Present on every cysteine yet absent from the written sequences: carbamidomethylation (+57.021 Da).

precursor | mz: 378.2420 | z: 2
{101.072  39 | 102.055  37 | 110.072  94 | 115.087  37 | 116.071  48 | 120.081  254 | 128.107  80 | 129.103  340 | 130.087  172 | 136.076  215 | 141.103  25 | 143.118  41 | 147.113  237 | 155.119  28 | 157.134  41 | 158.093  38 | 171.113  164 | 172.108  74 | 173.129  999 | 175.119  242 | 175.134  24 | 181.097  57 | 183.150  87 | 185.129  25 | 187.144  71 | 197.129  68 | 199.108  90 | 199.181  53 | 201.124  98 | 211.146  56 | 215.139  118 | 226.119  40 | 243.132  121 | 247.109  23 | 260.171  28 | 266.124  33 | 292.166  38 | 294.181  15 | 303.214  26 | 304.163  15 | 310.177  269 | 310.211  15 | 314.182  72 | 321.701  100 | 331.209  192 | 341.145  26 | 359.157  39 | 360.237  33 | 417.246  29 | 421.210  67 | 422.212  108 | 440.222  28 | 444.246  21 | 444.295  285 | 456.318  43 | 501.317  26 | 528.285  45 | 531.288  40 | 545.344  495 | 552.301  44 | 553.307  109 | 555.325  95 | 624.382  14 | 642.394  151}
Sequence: LPTIAAR[+14.0157] [long shot]
Peak identities: 545.344 y5 | 444.295 y4 | 331.209 y3 | 642.394 y6 | 321.701 y6^2 | 183.150 a2 | 172.108 y1-17 | 314.182 y3-17 | 211.146 b2 | 260.171 y2 | 294.181 b3-18 | 624.382 y6-18

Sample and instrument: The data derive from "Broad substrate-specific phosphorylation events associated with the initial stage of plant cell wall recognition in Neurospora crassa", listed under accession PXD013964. The sample comes from Neurospora crassa. Sample details: strain: FGSC 2489; genotype: wild type; medium: Vogel's salts, pre-grown on 2% sucrose; treatment: cellobiose; dose: 0.5%; time: 2 minute. The digesting enzyme was trypsin. Acquired on Q Exactive.